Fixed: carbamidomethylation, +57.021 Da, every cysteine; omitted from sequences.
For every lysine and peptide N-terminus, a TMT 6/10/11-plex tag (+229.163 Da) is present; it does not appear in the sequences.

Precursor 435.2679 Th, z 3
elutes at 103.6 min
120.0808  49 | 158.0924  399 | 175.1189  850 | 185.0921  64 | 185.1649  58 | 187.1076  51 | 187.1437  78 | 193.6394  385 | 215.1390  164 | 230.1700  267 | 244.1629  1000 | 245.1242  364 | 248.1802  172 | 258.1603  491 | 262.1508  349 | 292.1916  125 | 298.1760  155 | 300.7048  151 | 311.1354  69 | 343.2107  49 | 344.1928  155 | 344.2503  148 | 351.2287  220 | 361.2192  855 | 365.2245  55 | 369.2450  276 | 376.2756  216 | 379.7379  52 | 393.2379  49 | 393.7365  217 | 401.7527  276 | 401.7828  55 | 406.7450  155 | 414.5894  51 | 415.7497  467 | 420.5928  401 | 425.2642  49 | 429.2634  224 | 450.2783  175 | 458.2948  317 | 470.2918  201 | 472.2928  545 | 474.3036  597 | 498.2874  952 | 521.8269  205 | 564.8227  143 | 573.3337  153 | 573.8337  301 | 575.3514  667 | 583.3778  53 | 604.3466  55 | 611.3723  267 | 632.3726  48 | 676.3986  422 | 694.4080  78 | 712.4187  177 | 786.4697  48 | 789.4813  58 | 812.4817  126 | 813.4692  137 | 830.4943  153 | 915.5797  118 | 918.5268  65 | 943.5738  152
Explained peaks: 175.1189 is y1 +R; 262.1508 is y2 +S; 361.2192 is y3 +V; 474.3036 is y4 +L; 575.3514 is y5 +T; 676.3986 is y6 +T; 789.4813 is y7 +I; 918.5268 is y8 +E; 193.6394 is b1^2 +R; 258.1603 is b2^2 +E; 365.2245 is b4^2 +IT; 830.4943 is b5 +T; 415.7497 is b5^2; 943.5738 is b6 +L; 472.2928 is b6^2; 521.8269 is b7^2 +V; 158.0924 is y1-17; 245.1242 is y2-17; 343.2107 is y3-18; 344.1928 is y3-17; 498.2874 is b2-17; 611.3723 is b3-17; 712.4187 is b4-17; 812.4817 is b5-18; 813.4692 is b5-17; 406.7450 is b5-18^2; 915.5797 is a6; 429.2634 is precursor-18^3; 187.1076 is internal VS; 187.1437 is internal IT-28; 215.1390 is internal IT; 230.1700 is whole tag
Top hit: REITTLVSR
Confidence in the match: 99%
Modifications: only the fixed ones
Theoretical neutral mass: 1302.7822 Da
Precursor mass error: -0.3 ppm
Protein: GDH/6PGL endoplasmic bifunctional protein (H6PD, O95479)
Position in protein: 752-760
Protein's organism: Homo sapiens
Order taken from the database: none

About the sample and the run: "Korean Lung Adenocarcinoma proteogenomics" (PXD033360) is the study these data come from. Species sampled: Homo sapiens. Sample conditions: material: lung tissue; clinical group: never-smoker lung adenocarcinoma without EGFR or ALK alteration; extract: tryptic peptides, high-pH reversed-phase fraction, global proteome; fraction: 1. Enzyme: trypsin. Instrument used: Q Exactive. Fragmentation used: HCD.